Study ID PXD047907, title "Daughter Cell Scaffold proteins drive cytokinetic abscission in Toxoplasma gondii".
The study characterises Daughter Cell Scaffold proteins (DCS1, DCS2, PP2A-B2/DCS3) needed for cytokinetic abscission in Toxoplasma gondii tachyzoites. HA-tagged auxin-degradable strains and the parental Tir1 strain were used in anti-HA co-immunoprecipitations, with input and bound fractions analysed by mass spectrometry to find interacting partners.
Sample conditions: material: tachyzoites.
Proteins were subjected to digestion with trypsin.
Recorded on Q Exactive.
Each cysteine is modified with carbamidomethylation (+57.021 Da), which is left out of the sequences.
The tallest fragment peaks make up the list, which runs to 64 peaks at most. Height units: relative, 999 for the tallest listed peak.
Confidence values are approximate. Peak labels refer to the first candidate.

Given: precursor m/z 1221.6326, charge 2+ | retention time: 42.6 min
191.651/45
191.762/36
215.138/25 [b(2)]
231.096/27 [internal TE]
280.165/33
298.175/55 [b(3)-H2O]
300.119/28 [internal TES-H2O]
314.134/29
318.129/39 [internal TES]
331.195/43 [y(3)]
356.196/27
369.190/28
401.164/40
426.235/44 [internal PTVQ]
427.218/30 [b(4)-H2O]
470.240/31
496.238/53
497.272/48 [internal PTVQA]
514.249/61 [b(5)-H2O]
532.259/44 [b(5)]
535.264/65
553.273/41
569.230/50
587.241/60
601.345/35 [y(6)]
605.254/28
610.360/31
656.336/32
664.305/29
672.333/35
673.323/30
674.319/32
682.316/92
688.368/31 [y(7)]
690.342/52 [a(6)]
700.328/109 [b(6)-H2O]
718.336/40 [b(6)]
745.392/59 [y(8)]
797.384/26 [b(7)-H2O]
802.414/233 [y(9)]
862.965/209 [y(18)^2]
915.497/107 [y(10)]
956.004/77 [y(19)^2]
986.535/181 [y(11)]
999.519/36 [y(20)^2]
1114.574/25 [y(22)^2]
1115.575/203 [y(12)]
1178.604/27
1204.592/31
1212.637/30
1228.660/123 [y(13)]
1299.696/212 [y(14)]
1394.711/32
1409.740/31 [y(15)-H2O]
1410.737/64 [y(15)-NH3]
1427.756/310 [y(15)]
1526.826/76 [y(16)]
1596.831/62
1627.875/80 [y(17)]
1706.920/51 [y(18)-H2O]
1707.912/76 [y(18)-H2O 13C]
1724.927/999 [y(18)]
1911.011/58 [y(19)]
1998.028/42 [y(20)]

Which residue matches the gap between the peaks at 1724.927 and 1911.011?
Spacing 186.084 -> tryptophan (W), residue mass 186.079.

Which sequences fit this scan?
1. ITTESWPTVQAIEALGGSGGRPSK - high, 99%